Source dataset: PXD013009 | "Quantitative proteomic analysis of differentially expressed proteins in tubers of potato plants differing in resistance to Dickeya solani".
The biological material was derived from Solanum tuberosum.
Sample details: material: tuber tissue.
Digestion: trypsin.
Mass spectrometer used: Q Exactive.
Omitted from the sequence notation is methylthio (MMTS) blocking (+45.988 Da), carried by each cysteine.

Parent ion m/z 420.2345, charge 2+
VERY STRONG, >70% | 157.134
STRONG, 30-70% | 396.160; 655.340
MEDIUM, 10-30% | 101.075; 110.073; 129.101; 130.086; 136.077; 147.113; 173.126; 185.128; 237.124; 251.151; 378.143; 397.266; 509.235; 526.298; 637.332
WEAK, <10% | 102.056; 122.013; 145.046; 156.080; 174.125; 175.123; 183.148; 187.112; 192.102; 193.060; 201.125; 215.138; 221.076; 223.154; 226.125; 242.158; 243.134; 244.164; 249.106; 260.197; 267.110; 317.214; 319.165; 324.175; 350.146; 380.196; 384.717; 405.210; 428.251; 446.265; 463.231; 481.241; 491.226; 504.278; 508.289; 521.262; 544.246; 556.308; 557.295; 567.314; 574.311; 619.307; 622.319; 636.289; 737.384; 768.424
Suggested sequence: ALEEHLK, 95%
Mods: none
Precursor mass error: -0.5 ppm
Fragment matches: 102.056 -> imm(E); 110.073 -> imm(H); 129.101 -> y1-H2O; 130.086 -> y1-NH3; 147.113 -> y1; 157.134 -> a2; 185.128 -> b2; 215.138 -> int LE-CO; 223.154 -> int HL-CO; 243.134 -> int LE; 251.151 -> int HL; 260.197 -> y2; 267.110 -> int EH; 319.165 -> y5-H2O++; 384.717 -> y6++; 508.289 -> y4-H2O; 509.235 -> int LEEH; 526.298 -> y4; 637.332 -> y5-H2O; 655.340 -> y5; 768.424 -> y6